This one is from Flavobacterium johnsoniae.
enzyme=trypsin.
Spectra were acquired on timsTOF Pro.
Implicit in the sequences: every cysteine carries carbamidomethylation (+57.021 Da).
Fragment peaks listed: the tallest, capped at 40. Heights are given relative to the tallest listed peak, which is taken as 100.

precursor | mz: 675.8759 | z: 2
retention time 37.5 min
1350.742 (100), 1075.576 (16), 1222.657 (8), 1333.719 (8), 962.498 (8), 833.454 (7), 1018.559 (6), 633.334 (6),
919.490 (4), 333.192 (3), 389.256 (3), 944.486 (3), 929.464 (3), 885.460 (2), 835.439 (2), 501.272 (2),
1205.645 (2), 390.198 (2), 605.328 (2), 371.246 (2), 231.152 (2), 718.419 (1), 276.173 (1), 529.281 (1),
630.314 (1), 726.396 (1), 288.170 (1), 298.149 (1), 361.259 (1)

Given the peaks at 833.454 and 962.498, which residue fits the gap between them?
Observed 129.044, residue mass 129.043, matched to glutamate (E).

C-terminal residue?
The residue is lysine (K).

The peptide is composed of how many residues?
The peptide has 11 residues.

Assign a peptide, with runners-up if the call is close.
KFIESLSNVWK [confident]

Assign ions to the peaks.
{"276.173": "b2", "333.192": "y2", "361.259": "a3", "371.246": "b3-H2O", "389.256": "b3", "501.272": "b4-NH3", "529.281": "y4-NH3", "605.328": "b5", "633.334": "y5", "718.419": "b6", "833.454": "y7", "919.490": "b8", "944.486": "y8-H2O", "962.498": "y8", "1018.559": "b9", "1075.576": "y9", "1222.657": "y10", "1350.742": "precursor"}

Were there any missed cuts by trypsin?
Total missed: 1 (after K1).

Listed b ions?
b2, b3, b5, b6, b8 and b9.

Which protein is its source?
Protein translocase subunit SecY (secY, A0A1M7D911), residues 3 to 13.

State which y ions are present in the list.
y2, y5, y7, y8, y9 and y10.